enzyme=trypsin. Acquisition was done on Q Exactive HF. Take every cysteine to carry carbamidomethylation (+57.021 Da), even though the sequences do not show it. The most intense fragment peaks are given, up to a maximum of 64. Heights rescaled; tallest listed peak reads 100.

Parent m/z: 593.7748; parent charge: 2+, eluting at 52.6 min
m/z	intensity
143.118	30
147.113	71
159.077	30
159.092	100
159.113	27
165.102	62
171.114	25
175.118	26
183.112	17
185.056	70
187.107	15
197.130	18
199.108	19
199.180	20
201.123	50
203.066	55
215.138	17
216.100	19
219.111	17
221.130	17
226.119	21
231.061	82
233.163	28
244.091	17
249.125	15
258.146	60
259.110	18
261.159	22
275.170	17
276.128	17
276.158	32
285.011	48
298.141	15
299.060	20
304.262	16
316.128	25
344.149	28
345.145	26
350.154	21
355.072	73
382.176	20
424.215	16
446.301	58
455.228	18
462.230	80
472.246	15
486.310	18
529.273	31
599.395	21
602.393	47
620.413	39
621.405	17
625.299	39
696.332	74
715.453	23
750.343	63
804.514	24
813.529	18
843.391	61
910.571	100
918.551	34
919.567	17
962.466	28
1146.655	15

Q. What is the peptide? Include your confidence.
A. DDLFAYWEK
Probability: 99%

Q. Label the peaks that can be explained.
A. 147.113 y1, 276.158 y2, 462.230 y3, 625.299 y4, 696.332 y5, 843.391 y6, 231.061 b2, 344.149 b3, 258.146 y2-H2O, 203.066 a2, 382.176 int. FAY, 159.092 imm. W

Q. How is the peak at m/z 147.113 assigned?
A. The ion observed at m/z 147.113 is y1. It represents the last residue (K), charge 1+.

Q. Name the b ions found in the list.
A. b2 and b3.